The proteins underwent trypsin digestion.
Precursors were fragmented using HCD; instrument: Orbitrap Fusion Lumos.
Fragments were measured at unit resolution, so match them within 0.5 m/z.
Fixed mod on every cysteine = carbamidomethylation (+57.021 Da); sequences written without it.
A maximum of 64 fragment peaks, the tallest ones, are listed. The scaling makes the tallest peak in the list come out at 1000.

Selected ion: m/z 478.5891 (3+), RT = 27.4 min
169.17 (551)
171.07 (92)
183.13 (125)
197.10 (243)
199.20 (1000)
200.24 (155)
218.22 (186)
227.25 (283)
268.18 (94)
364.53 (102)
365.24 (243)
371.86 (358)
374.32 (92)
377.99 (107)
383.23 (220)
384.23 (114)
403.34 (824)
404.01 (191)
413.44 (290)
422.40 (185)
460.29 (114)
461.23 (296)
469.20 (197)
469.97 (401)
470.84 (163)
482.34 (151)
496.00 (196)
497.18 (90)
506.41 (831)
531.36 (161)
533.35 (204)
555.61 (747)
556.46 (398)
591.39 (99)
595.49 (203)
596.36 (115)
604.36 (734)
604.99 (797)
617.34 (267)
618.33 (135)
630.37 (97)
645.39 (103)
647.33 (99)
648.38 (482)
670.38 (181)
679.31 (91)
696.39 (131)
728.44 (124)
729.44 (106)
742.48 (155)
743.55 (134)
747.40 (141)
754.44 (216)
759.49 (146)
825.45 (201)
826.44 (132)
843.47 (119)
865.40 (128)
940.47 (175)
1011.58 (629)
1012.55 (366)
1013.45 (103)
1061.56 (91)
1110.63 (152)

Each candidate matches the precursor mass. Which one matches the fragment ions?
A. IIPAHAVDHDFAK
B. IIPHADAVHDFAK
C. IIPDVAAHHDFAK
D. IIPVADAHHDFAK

D = IIPVADAHHDFAK. Compare the matched b and y ions: 8 for A, 10 for B, 12 for C and 16 for D.

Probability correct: 99%
What each peak is: 183.13 is y3²⁺, 199.20 is a2, 218.22 is y2, 227.25 is b2, 365.24 is y3, 377.99 is y6²⁺, 403.34 is y11³⁺, 413.44 is y7²⁺, 506.41 is y9²⁺, 555.61 is y10²⁺, 591.39 is b6-H2O, 604.36 is y11²⁺, 617.34 is y5, 618.33 is y5 M+1, 754.44 is y6, 825.45 is y7, 826.44 is y7 M+1, 940.47 is y8, 1011.58 is y9, 1012.55 is y9 M+1, 1110.63 is y10